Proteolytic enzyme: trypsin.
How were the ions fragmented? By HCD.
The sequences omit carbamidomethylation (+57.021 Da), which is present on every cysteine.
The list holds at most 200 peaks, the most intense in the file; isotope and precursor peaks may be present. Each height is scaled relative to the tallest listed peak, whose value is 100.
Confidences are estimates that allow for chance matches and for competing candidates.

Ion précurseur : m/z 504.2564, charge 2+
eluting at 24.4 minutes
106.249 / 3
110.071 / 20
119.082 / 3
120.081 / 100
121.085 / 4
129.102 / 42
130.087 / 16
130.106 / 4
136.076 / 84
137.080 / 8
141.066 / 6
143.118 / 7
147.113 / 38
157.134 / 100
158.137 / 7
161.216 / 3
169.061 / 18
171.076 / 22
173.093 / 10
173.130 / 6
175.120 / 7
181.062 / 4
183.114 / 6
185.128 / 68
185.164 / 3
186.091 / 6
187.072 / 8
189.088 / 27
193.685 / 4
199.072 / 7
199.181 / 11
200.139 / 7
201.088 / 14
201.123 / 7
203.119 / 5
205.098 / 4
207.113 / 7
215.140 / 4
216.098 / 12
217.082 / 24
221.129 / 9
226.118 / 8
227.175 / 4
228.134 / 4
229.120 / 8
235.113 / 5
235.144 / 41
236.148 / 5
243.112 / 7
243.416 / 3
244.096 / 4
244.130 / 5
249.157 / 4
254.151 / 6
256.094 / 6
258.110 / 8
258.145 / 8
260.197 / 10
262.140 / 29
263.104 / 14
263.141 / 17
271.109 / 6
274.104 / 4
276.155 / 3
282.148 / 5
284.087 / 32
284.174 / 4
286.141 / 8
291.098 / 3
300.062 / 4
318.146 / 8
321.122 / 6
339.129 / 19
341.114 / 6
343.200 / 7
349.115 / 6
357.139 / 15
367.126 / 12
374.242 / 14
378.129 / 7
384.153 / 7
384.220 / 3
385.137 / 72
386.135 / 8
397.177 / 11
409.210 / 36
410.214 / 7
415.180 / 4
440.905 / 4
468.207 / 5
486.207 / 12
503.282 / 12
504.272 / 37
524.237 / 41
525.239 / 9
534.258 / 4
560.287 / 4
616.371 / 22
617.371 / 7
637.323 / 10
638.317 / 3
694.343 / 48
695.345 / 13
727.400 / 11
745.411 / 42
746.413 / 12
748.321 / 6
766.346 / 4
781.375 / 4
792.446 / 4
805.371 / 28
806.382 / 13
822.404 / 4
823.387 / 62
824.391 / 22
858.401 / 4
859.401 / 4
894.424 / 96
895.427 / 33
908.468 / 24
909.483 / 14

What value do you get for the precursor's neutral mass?
A neutral mass of 1006.498 Da follows from (m/z − 1.00728) × 2.

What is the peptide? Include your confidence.
IAEGIDFDK
Certainty: 0.99

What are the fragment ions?
120.081 -> imm F, 121.085 -> imm F isotope, 129.102 -> y1-H2O, 130.087 -> y1-NH3, 130.106 -> y1-H2O isotope, 147.113 -> y1, 157.134 -> a2, 158.137 -> a2 isotope, 169.061 -> internal-EG-H2O, 173.093 -> internal-AE-CO, 185.128 -> b2, 187.072 -> internal-EG, 201.088 -> internal-AE, 201.123 -> internal-ID-CO, 229.120 -> internal-ID, 244.130 -> y2-H2O, 258.110 -> internal-AEG, 262.140 -> y2, 263.104 -> internal-DF, 286.141 -> internal-GID, 378.129 -> internal-DFD, 409.210 -> y3, 410.214 -> y3 isotope, 524.237 -> y4, 525.239 -> y4 isotope, 637.323 -> y5, 694.343 -> y6, 695.345 -> y6 isotope, 805.371 -> y7-H2O, 823.387 -> y7, 824.391 -> y7 isotope, 894.424 -> y8, 895.427 -> y8 isotope

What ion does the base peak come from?
Peak at m/z 157.134, assigned a2: the first 2 residues (IA), charge 1+, minus CO.

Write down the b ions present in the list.
b2.